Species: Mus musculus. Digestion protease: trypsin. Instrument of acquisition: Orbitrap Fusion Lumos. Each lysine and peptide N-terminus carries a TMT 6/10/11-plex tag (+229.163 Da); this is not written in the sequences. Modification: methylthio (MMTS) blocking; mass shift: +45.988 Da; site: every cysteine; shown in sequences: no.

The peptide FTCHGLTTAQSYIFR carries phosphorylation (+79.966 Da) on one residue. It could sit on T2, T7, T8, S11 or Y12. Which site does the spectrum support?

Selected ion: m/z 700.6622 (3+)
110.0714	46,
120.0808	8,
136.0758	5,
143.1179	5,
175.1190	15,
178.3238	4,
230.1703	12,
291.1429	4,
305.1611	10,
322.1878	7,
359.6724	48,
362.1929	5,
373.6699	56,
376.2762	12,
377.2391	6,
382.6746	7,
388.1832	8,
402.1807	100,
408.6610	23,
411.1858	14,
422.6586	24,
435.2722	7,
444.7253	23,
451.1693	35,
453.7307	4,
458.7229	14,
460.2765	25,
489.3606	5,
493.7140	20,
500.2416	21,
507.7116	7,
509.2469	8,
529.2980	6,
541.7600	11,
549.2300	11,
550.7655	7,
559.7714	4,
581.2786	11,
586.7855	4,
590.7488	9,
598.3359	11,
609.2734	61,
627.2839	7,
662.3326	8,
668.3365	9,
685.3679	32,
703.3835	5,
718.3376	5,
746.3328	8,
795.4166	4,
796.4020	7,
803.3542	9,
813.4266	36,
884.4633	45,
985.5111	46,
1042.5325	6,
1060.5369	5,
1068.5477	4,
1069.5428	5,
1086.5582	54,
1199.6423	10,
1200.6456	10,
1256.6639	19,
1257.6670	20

Ion evidence (b4++ at 422.6586, b5++ at 451.1693 and y9+ at 1086.5582) fits T2, not T7. The fragment evidence, b5++ at 451.1693, y8+ at 985.5111 and y9+ at 1086.5582, agrees with T2 but not with T8. Modification at T2 explains y7+ at 884.4633, y8+ at 985.5111 and y9+ at 1086.5582; modification at S11 does not. The site of modification is T2; the peptide is FT(ph)CHGLTTAQSYIFR.

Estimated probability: 0.99
Annotation: 110.0714 (imm H), 120.0808 (imm F), 136.0758 (imm Y), 175.1190 (y1+), 230.1703 (whole tag), 305.1611 (y2-NH3+), 322.1878 (y2+), 373.6699 (b4-H3PO4++), 377.2391 (b1+), 388.1832 (TAQS internal), 402.1807 (b5-H3PO4++), 422.6586 (b4++), 435.2722 (y3+), 451.1693 (b5++), 458.7229 (b6-H3PO4++), 460.2765 (b2-H3PO4+), 507.7116 (b6++), 509.2469 (b7-H3PO4++), 549.2300 (b7-H2O++), 559.7714 (b8-H3PO4++), 598.3359 (y4+), 609.2734 (b3-H3PO4+), 668.3365 (y5-NH3+), 685.3679 (y5+), 746.3328 (b4-H3PO4+), 795.4166 (y6-H2O+), 796.4020 (y6-NH3+), 803.3542 (b5-H3PO4+), 813.4266 (y6+), 884.4633 (y7+), 985.5111 (y8+), 1068.5477 (y9-H2O+), 1069.5428 (y9-H2O+ 13C), 1086.5582 (y9+), 1199.6423 (y10+), 1200.6456 (y10+ 13C), 1256.6639 (y11+), 1257.6670 (y11+ 13C)